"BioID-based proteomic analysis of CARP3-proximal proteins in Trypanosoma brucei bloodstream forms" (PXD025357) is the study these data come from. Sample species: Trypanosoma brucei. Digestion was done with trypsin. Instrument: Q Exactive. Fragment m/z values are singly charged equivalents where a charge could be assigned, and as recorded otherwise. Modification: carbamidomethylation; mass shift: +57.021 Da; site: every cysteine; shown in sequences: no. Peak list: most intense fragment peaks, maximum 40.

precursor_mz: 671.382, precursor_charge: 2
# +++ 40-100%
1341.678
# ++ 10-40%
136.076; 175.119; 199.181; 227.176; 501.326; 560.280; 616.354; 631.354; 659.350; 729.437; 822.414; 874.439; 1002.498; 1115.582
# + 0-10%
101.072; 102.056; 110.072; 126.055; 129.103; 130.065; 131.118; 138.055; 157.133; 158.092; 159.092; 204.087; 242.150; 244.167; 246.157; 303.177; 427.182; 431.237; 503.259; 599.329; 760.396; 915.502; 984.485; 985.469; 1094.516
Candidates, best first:
* LLLQNESLQQR (probable, 90%)
Formula: C57H100N18O19
Matched intensity: 34%
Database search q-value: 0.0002
Protein match: C2 domain-containing protein (Tb04.29M18.770, Q583I5)
Protein positions: 468-478
Precursor neutral mass: 1340.749 Da
Stretches of unproven order: S7-L8
Ion assignments: y(7)+ = 874.44 | b(2)+ = 227.18 | a(2)+ = 199.18 | y(8)+ = 1002.50 | y(9)+ = 1115.58 | y(1)+ = 175.12 | y(5)+ = 631.35 | y(6)+ = 760.40 | y(8)-NH3+ = 985.47 | y(8)-H2O+ = 984.49 | y(3)+ = 431.24 | y(1)-NH3+ = 158.09 | y(2)+ = 303.18 | E immonium = 102.06 | Q immonium = 101.07